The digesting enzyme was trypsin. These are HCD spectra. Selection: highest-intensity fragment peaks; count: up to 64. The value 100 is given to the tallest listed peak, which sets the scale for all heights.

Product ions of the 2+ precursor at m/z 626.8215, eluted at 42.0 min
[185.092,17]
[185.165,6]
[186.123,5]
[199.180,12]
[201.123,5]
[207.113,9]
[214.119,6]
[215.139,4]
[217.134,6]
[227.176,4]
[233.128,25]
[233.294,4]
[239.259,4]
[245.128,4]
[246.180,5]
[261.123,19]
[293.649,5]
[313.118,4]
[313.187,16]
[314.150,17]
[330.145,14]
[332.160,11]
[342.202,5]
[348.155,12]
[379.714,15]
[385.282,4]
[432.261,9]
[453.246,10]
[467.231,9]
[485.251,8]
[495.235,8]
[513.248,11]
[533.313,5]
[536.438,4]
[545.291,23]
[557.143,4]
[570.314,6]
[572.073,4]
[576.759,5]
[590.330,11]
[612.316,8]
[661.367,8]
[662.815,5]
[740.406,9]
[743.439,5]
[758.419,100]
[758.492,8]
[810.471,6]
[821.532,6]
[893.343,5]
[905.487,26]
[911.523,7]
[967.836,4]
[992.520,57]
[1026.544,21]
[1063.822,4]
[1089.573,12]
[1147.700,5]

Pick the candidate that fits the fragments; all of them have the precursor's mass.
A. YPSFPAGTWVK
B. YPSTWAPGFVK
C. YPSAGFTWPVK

A, that is, YPSFPAGTWVK. b and y ions that find a matching peak: 14 for A, 8 for B and 8 for C.

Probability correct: 0.99
Fragment assignments: 185.092 -> int PS | 217.134 -> int FP-CO | 233.128 -> a2 | 245.128 -> int FP | 246.180 -> y2 | 261.123 -> b2 | 314.150 -> int PSF-H2O | 330.145 -> b3-H2O | 332.160 -> int PSF | 348.155 -> b3 | 379.714 -> y7 2+ | 432.261 -> y3 | 453.246 -> y8 2+ | 513.248 -> int PAGTW | 533.313 -> y4 | 545.291 -> y10 2+ | 590.330 -> y5 | 612.316 -> int PAGTWV | 661.367 -> y6 | 740.406 -> y7-H2O | 758.419 -> y7 | 905.487 -> y8 | 992.520 -> y9 | 1089.573 -> y10